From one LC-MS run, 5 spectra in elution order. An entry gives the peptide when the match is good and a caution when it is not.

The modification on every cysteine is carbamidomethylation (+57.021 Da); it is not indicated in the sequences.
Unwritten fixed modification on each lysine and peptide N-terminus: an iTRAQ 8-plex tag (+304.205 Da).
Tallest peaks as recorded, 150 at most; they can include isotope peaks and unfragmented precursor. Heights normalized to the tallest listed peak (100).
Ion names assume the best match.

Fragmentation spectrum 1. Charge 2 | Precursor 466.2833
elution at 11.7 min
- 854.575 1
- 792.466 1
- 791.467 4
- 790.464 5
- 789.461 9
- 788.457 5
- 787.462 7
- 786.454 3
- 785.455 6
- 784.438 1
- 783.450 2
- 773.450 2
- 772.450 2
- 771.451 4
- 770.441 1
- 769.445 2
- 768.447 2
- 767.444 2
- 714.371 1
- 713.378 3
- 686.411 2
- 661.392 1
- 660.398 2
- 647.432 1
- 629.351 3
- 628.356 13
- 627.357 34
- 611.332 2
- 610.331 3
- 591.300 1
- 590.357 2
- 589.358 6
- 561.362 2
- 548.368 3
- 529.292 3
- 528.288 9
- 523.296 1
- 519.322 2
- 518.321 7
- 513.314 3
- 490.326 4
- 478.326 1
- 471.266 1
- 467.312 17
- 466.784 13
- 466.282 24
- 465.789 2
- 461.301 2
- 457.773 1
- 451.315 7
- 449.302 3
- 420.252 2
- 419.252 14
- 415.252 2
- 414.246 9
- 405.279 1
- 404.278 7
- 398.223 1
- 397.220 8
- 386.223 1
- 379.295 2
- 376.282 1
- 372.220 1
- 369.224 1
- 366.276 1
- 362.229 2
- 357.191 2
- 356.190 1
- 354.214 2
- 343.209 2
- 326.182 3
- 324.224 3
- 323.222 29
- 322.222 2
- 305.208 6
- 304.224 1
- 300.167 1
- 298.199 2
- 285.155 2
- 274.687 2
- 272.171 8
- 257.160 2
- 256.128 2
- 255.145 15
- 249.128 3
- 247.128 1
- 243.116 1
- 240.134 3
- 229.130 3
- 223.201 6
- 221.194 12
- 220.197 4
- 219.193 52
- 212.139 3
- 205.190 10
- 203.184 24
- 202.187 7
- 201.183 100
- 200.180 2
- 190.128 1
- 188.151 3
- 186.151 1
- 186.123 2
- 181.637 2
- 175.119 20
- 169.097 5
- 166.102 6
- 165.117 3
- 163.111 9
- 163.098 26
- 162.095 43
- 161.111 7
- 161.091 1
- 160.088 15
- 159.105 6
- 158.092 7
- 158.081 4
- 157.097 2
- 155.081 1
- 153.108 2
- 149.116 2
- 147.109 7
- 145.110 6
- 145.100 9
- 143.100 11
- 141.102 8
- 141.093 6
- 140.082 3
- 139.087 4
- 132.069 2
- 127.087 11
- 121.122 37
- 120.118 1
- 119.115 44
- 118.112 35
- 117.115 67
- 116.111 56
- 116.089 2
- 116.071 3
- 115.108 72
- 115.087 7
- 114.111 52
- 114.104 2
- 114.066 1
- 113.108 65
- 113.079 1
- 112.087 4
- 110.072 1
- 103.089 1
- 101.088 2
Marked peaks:
- 175.119: y1 +R
- 272.171: y2 +P
- 343.209: y3 +A
- 513.314: y5 +LG
- 257.160: y5++
- 362.229: b1 +G
- 419.252: b2 +G
- 589.358: b4 +LG
- 660.398: b5 +A
- 158.092: y1-NH3
- 255.145: y2-NH3
- 326.182: y3-NH3
- 561.362: a4
- 457.773: precursor-NH3++
- 466.282: precursor++
- 112.087: immonium R-NH3
- 113.108: tag reporter
- 114.104: tag reporter
- 114.111: tag reporter
- 115.108: tag reporter
- 116.111: tag reporter
- 117.115: tag reporter
- 118.112: tag reporter
- 119.115: tag reporter
- 120.118: tag reporter
- 121.122: tag reporter
- 420.252: b2 iso1
- 466.784: precursor++ iso1
- 590.357: b4 iso1
Suggested sequence: GGLGAPR
Certainty: 0.15
Not ruled out: GGIGAPR (confidence 0.15)
Mass alone cannot separate the I and L versions.

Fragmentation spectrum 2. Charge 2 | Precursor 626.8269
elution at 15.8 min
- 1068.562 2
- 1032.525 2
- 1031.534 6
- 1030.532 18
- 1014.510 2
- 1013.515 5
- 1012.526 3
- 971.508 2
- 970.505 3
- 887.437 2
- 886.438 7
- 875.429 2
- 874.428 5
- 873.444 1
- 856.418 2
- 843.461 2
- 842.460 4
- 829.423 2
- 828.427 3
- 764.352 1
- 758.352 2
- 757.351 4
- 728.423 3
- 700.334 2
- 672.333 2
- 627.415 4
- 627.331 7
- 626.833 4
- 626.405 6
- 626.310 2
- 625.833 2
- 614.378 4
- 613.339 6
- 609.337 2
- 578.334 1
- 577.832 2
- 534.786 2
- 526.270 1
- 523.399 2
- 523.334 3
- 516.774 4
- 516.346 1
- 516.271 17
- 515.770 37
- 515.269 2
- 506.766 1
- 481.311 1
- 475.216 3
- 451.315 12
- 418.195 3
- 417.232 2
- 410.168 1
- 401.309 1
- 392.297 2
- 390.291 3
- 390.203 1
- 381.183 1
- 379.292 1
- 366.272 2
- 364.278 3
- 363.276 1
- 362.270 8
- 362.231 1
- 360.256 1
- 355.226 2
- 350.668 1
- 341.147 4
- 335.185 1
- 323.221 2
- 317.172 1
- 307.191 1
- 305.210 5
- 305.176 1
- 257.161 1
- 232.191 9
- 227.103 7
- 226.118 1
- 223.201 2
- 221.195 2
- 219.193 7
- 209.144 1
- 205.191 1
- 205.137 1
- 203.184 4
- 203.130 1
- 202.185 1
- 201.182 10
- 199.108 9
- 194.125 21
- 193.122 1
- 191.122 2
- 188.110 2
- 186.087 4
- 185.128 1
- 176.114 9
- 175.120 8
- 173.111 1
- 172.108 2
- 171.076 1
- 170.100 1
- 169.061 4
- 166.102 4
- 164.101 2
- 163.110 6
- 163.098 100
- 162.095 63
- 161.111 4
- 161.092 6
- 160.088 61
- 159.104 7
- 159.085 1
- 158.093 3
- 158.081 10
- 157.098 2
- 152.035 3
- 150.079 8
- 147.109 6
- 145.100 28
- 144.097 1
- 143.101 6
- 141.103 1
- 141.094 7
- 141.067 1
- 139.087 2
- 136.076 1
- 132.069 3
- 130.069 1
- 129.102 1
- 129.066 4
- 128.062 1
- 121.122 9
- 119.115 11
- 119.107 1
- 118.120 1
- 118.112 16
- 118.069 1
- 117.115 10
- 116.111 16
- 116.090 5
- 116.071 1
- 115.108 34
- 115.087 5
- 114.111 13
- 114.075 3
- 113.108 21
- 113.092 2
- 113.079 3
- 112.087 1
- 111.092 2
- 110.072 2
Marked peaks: nothing assigned
Suggested sequence: unidentified

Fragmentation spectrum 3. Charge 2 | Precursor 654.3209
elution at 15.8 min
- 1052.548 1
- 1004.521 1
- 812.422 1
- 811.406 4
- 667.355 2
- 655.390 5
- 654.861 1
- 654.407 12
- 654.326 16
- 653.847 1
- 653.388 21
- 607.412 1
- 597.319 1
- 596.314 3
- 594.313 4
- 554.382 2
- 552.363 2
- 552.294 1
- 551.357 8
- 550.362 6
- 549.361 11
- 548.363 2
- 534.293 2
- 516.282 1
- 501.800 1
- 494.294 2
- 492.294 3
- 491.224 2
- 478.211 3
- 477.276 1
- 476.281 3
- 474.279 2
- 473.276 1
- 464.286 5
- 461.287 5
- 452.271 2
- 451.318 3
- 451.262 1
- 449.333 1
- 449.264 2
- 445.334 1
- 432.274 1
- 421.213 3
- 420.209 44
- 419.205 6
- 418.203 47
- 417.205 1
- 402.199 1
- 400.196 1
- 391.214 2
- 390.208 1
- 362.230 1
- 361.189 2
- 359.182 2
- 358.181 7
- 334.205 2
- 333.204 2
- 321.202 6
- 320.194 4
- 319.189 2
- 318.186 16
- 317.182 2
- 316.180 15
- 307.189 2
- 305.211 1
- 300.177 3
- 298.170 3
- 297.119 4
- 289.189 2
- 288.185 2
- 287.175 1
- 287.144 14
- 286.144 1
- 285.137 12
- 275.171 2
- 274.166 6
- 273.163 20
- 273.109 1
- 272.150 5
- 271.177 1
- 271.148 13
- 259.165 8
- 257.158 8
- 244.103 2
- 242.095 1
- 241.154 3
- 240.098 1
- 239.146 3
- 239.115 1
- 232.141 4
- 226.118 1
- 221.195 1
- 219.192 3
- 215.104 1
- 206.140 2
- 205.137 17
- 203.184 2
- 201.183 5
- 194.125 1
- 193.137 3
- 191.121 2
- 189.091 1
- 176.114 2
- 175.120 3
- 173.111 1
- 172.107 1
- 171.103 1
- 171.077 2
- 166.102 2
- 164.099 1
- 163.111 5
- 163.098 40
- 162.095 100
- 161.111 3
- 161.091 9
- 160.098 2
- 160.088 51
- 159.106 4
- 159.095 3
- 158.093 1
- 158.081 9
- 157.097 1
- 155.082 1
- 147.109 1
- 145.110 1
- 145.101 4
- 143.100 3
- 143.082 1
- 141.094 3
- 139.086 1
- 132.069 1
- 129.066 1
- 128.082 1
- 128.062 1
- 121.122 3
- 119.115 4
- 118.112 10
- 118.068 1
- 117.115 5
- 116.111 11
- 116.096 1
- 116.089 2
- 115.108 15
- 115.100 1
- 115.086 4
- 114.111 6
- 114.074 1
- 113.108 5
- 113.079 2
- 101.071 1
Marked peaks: nothing assigned
Suggested sequence: no confident match

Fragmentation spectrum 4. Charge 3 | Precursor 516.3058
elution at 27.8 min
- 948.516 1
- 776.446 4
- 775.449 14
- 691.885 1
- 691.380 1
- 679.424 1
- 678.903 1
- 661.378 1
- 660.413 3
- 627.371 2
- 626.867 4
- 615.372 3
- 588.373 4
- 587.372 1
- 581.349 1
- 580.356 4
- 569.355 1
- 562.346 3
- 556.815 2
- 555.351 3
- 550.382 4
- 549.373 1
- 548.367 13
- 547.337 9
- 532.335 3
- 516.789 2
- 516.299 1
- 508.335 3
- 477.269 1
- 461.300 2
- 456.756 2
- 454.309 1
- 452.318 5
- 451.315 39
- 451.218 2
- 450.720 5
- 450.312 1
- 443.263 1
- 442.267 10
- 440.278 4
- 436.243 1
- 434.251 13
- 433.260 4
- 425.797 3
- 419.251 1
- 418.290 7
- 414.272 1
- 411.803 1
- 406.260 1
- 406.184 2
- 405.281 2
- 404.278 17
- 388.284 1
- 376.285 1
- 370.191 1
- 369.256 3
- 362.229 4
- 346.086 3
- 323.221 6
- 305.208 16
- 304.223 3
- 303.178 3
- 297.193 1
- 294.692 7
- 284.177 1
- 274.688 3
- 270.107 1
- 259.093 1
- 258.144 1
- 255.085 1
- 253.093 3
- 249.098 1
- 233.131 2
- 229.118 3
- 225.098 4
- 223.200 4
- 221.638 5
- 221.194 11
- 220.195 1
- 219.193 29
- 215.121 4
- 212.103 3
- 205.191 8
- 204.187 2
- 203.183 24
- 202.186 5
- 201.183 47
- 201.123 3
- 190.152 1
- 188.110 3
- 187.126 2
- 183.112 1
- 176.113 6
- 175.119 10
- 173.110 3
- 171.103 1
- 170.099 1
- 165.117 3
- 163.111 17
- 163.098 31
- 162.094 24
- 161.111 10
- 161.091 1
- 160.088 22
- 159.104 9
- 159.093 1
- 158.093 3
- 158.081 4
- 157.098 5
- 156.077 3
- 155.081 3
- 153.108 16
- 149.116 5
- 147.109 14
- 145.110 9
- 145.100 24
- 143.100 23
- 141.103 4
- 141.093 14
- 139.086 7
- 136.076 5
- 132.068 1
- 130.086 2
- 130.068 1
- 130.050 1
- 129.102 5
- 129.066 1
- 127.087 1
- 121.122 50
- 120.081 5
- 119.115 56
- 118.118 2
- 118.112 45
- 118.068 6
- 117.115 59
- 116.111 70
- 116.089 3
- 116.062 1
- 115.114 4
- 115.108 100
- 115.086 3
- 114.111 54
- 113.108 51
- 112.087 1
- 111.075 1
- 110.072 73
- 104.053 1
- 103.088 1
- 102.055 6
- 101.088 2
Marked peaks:
- 451.315: y1 +K
- 548.367: y2 +P
- 274.688: y2++
- 434.251: b1 +E
- 547.337: b2 +L
- 660.413: b3 +I
- 775.449: b4 +D
- 456.756: b5++ +H
- 406.260: a1
- 516.299: precursor+++
- 102.055: immonium E
- 110.072: immonium H
- 305.208: tag ion
- 113.108: tag reporter
- 114.111: tag reporter
- 115.108: tag reporter
- 115.114: tag reporter
- 116.111: tag reporter
- 117.115: tag reporter
- 118.112: tag reporter
- 118.118: tag reporter
- 119.115: tag reporter
- 121.122: tag reporter
- 111.075: immonium H iso1
- 452.318: y1 iso1
- 549.373: y2 iso1
- 776.446: b4 iso1
Suggested sequence: ELIDHSPK
Certainty: 0.80

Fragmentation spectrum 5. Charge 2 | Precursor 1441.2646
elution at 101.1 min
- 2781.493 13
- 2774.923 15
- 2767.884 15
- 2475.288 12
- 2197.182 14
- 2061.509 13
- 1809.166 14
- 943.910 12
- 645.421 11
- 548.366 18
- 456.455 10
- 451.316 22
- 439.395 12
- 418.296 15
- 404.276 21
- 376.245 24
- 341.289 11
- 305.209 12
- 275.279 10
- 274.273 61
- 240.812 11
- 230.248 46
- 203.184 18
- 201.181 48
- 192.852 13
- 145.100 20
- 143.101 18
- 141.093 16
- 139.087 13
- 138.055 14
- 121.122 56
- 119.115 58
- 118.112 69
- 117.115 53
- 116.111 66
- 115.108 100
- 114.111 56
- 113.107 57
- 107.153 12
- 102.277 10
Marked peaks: nothing assigned
Suggested sequence: unassigned

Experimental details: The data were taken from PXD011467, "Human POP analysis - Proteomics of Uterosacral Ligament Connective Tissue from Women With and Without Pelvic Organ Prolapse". Sample source (organism): Homo sapiens. Tissue ground in liquid nitrogen, extracted in SDS/DTT/Tris buffer at 95 °C with sonication, tryptic digestion, iTRAQ labelling, LC-MS/MS on a Q Exactive. The sample: material: uterosacral ligament connective tissue. Protease used: trypsin. For these measurements the instrument was Q Exactive.